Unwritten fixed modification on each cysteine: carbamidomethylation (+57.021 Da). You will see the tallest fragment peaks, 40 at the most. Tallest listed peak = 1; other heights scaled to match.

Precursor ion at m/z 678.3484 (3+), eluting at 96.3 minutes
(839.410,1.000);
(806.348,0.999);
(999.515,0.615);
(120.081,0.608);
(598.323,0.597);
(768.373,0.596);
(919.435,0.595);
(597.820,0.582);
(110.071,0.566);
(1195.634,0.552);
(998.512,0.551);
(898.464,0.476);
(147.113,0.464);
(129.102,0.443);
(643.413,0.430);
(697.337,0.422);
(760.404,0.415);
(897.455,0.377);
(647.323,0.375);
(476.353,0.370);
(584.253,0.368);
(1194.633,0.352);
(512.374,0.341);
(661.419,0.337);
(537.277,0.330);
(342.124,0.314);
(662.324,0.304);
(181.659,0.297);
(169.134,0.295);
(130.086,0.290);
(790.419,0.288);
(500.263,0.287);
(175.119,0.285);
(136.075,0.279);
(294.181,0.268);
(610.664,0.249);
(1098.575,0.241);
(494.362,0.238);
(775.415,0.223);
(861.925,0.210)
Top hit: M[Oxidation]GHIELAAPVTHIW[Trp->Kynurenin]YFK (confidence 85%)
PTMs: oxidation on M1 and oxidation to kynurenine on W14
Formula: C96H141N23O24S
Matched intensity: 58%
Cleavages seen: 11 of 16
Protein: DNA-directed RNA polymerase subunit beta' (rpoC, P9WGY7)
Protein positions: 92-108
Taxon: Mycobacterium tuberculosis
Stretches of unproven order: M1-H3, I4-E5, P9-V10, W14-Y15
Assigned peaks:
(839.410,1.000) (b8);
(806.348,0.999) (?);
(999.515,0.615) (y7 M+1);
(120.081,0.608) (imm(F));
(598.323,0.597) (y9++ M+1);
(768.373,0.596) (b7);
(919.435,0.595) (?);
(597.820,0.582) (y9++);
(110.071,0.566) (imm(H));
(1195.634,0.552) (?);
(998.512,0.551) (y7);
(898.464,0.476) (?);
(147.113,0.464) (y1);
(129.102,0.443) (y1-H2O);
(643.413,0.430) (?);
(697.337,0.422) (b6);
(760.404,0.415) (y5);
(897.455,0.377) (y6);
(647.323,0.375) (y4);
(476.353,0.370) (?);
(584.253,0.368) (b5);
(1194.633,0.352) (y9);
(512.374,0.341) (?);
(661.419,0.337) (?);
(537.277,0.330) (?);
(342.124,0.314) (b3);
(662.324,0.304) (?);
(181.659,0.297) (?);
(169.134,0.295) (?);
(130.086,0.290) (y1-NH3);
(790.419,0.288) (?);
(500.263,0.287) (?);
(175.119,0.285) (?);
(136.075,0.279) (imm(Y));
(294.181,0.268) (y2);
(610.664,0.249) (?);
(1098.575,0.241) (?);
(494.362,0.238) (?);
(775.415,0.223) (b8-CH4SO);
(861.925,0.210) (?)

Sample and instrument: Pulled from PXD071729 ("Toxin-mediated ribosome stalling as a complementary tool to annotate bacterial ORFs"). The sample derives from Mycobacterium tuberculosis H37Rv. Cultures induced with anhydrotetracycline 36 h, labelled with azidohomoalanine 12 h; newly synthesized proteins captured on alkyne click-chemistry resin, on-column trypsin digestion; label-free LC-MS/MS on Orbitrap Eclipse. The digest was prepared with trypsin. The mass spectrometer used for acquisition was Orbitrap Eclipse.